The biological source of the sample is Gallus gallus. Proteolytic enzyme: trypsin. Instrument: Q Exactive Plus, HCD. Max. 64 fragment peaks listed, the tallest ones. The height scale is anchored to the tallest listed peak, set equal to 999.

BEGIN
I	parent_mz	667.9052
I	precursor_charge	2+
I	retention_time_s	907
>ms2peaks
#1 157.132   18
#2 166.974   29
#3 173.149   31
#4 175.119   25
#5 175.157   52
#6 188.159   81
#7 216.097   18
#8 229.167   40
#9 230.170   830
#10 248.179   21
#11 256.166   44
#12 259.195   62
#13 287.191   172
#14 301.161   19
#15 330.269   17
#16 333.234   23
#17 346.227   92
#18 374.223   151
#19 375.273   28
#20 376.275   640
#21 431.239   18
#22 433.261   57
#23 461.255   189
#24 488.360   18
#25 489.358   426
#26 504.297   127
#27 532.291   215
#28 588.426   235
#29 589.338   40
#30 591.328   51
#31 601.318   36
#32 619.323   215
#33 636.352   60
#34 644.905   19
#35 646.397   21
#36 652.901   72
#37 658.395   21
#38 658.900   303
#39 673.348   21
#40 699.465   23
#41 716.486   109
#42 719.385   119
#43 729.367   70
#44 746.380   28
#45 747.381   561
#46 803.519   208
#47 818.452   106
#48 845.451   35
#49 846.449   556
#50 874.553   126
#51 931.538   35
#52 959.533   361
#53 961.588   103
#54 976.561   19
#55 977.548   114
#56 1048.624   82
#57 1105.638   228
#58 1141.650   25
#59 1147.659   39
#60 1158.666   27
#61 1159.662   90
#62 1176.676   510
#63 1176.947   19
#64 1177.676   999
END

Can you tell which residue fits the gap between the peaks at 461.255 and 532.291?
The difference is 71.036, which corresponds to alanine (A), residue mass 71.037.

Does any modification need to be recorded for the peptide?
Yes. Reportable: a TMT 6/10/11-plex tag on the N-terminus and a TMT 6/10/11-plex tag on K9.

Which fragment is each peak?
376.275,y(1)+ +K[TMT6plex]
489.358,y(2)+ +L
588.426,y(3)+ +V
716.486,y(4)+ +Q
803.519,y(5)+ +S
874.553,y(6)+ +A
961.588,y(7)+ +S
1048.624,y(8)+ +S
287.191,b(1)+ +[TMT6plex]-G
374.223,b(2)+ +S
461.255,b(3)+ +S
532.291,b(4)+ +A
619.323,b(5)+ +S
747.381,b(6)+ +Q
846.449,b(7)+ +V
959.533,b(8)+ +L
699.465,y(4)-NH3+
601.318,b(5)-H2O+
729.367,b(6)-H2O+
259.195,a(1)+
346.227,a(2)+
433.261,a(3)+
504.297,a(4)+
591.328,a(5)+
719.385,a(6)+
818.452,a(7)+
931.538,a(8)+
658.900,parent-H2O++
216.097,int SQ
230.170,tag ion

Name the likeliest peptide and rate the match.
[TMT6plex]-GSSASQVLK[TMT6plex]
Posterior probability: 0.99
Could also be: nothing close

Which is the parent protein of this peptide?
Solute carrier family 25 member 3 (SLC25A3, A0A8V0Y9K6), residues 292 to 300; number of other genes with the same peptide: 1.

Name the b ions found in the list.
b1, b2, b3, b4, b5, b6, b7 and b8.

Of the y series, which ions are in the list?
y1, y2, y3, y4, y5, y6, y7 and y8.